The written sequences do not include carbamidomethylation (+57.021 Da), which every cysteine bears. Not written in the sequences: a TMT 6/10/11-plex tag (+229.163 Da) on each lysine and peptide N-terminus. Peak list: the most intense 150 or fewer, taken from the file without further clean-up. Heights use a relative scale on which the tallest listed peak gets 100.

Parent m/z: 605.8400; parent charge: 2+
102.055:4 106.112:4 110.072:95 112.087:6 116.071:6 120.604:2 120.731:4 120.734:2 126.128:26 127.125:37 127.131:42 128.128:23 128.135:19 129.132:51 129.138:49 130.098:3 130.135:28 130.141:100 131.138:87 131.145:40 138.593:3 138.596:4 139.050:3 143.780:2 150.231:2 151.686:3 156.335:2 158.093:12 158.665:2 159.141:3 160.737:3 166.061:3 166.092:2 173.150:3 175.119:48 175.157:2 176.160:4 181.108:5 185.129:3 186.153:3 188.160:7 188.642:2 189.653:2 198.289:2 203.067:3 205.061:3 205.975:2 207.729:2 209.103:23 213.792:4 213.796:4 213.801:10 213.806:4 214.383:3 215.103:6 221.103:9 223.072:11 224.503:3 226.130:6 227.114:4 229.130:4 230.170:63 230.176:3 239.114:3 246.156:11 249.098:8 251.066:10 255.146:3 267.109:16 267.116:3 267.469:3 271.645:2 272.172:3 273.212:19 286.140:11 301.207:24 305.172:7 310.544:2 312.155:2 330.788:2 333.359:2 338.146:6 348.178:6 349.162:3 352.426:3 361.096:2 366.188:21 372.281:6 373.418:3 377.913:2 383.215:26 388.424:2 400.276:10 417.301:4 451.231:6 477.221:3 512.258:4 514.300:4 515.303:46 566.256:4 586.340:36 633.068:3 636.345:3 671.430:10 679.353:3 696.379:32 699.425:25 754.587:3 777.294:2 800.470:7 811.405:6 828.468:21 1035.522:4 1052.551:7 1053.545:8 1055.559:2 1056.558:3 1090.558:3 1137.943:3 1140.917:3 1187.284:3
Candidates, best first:
- AVDALEHAR	0.99
Modifications: only the fixed ones
Formula: C49[13C]4H88N15[15N]O16
Calculated mass: 1209.6669 Da
Explained intensity: 81%
Bond coverage: 8 of 8
From protein: RecQ-like DNA helicase Blm (Blm, Q9VGI8)
Residues: 1142-1150
Taxon: Drosophila melanogaster
Neutral mass: 1209.665 Da
Residues the ladder does not order: none
Peaks accounted for:
mz,ion
102.055,immonium E
110.072,immonium H
112.087,immonium R-NH3
126.128,reporter ion
127.125,reporter ion
127.131,reporter ion
128.128,reporter ion
128.135,reporter ion
129.132,reporter ion
129.138,reporter ion
130.135,reporter ion
130.141,reporter ion
131.138,reporter ion
131.145,reporter ion
158.093,y1-NH3
175.119,y1
181.108,internal HA-CO
185.129,internal AL
209.103,internal HA
215.103,internal VD
229.130,y2-NH3
230.170,cleaved tag
239.114,internal EH-CO
246.156,y2
249.098,internal EH-H2O
267.109,internal EH
273.212,a1
286.140,internal VDA
301.207,b1
338.146,internal EHA
366.188,y3-NH3
372.281,a2
383.215,y3
400.276,b2
451.231,internal ALEH
512.258,y4
515.303,b3
586.340,b4
671.430,a5
679.353,y6-NH3
696.379,y6
699.425,b5
800.470,a6
811.405,y7
828.468,b6

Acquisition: The sample derives from Drosophila melanogaster. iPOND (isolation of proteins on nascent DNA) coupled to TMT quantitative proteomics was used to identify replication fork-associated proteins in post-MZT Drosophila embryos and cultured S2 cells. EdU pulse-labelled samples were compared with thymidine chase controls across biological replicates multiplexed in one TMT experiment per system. The sample: material: whole embryos; time: 3-5 h after egg laying (post-MZT); extract: iPOND streptavidin pull-down of EdU-labelled nascent chromatin; multiplexed conditions: EdU pulse and thymidine chase replicates. Digestion: trypsin. Fragmentation technique: HCD.